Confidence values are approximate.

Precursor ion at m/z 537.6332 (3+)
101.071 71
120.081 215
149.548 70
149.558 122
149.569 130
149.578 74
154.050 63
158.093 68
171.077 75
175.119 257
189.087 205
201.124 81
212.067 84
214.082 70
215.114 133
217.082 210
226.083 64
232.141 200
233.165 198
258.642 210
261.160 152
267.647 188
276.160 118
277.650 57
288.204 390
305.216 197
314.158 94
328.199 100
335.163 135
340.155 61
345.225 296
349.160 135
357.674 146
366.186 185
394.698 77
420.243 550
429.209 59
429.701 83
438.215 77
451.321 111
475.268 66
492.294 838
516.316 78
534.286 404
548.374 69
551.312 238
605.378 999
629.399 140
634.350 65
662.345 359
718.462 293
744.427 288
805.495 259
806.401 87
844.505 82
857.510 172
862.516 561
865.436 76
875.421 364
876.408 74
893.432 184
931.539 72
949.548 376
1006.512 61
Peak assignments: 175.119 -> y1 +R | 232.141 -> y2 +G | 345.225 -> y3 +I | 492.294 -> y4 +F | 605.378 -> y5 +L | 718.462 -> y6 +L | 805.495 -> y7 +S | 862.516 -> y8 +G | 949.548 -> y9 +S | 420.243 -> b1 +[TMTpro]-D | 534.286 -> b2 +N | 662.345 -> b3 +Q | 806.401 -> b5 +SG | 893.432 -> b6 +S | 1006.512 -> b7 +L | 158.093 -> y1-NH3 | 215.114 -> y2-NH3 | 328.199 -> y3-NH3 | 844.505 -> y8-H2O | 931.539 -> y9-H2O | 875.421 -> b6-H2O | 876.408 -> b6-NH3 | 634.350 -> a3 | 865.436 -> a6 | 201.124 -> int SL | 233.165 -> int LF-CO | 261.160 -> int LF | 101.071 -> Q immonium | 120.081 -> F immonium | 305.216 -> intact tag
Peptide: [TMTpro]-DNQSGSLLFIGR (secure, 99%)
PTMs: a TMTpro tag on the N-terminus; Chemical formula: C64[13C]7H116N18[15N]2O22; Calculated mass: 1609.8749 Da; Precursor error: +1.8 ppm; Explained intensity: 64%; Measured neutral mass: 1609.878 Da; Order not fixed by the main ion series: none

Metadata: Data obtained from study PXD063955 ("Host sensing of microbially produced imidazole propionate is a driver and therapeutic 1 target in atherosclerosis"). Material from Mus musculus was analysed. The protease used was trypsin. Measured on Orbitrap Fusion (HCD).